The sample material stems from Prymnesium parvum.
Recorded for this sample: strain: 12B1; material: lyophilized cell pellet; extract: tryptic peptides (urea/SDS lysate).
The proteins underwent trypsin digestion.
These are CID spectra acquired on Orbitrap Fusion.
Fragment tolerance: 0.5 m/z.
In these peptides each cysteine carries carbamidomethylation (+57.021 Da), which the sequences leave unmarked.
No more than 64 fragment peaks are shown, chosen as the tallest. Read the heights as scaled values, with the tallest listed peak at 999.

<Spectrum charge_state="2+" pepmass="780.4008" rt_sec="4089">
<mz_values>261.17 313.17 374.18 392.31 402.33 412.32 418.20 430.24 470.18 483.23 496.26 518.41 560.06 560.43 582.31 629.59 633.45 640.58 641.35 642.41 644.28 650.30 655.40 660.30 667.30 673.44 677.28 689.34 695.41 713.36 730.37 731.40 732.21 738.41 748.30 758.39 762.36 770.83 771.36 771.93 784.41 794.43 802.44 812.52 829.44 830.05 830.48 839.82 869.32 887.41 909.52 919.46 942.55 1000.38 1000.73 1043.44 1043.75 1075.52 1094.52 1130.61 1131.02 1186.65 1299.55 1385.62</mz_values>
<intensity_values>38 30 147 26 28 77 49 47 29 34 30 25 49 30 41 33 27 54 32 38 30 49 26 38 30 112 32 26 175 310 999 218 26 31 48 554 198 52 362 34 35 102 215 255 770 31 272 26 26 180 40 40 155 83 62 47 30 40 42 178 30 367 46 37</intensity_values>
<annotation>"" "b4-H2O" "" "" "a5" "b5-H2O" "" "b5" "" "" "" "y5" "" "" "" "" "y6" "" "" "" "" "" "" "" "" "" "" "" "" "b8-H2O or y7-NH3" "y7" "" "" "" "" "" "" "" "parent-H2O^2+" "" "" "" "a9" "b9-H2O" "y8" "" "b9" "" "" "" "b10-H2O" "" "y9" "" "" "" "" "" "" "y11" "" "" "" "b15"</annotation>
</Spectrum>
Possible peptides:
#1 SGVSVSTIVPDSNAAR [99%]
Modified residues: none | Formula: C64H110N20O25 | Mass error: -5.2 ppm | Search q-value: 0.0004 | Source protein: PDZ domain-containing protein (AB1Y20_011734, A0AB34IK91) | Location: 85-100 | Taxon: Prymnesium parvum | Neutral mass: 1558.787 Da | Order not shown by the fragments: S1-V5, S6-T7, S12-A15